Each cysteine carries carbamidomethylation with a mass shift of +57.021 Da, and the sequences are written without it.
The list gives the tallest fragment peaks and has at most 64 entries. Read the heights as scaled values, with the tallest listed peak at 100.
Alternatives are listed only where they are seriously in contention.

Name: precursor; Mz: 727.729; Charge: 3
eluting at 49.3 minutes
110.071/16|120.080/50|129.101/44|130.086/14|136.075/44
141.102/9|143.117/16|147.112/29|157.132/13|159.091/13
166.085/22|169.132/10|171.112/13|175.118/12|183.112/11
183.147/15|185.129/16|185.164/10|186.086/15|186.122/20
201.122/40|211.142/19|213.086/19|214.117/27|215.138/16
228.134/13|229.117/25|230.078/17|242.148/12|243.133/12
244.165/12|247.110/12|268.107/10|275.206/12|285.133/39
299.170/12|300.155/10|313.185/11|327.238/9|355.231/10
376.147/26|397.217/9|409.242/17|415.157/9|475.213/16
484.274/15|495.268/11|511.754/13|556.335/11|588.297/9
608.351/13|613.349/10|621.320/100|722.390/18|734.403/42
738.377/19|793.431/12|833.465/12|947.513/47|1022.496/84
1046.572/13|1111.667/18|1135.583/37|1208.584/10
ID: FHPIINAGGDLVNVIPDYVK
Certainty: 99%
Modifications: none
Bond coverage: 13 of 19
Matched peaks: immonium H 110.071; immonium F 120.080; y1-H2O+ 129.101; y1-NH3+ 130.086; immonium Y 136.075; y1+ 147.112; PI-CO internal 183.147; NA internal 186.086; VN-CO internal 186.122; DL-CO internal 201.122; PI internal 211.142; PD internal 213.086; VN internal 214.117; IN internal 228.134; DL internal 229.117; GGD internal 230.078; b2+ 285.133; INA internal 299.170; VNV internal 313.185; PDY internal 376.147; b7++ 397.217; y3+ 409.242; PDYV internal 475.213; b4+ 495.268; b10++ 511.754; b5+ 608.351; y5+ 621.320; b6+ 722.390; y6+ 734.403; b7+ 793.431; y7+ 833.465; y8+ 947.513; b10+ 1022.496; y9+ 1046.572; b11+ 1135.583

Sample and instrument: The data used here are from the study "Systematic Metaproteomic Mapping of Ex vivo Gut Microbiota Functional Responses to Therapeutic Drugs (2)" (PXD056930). Sample details: organism: human gut metagenome; material: feces (ex vivo cultured gut microbiota). Proteolysis: trypsin. The instrument was Orbitrap Exploris 480, and the fragmentation method was HCD.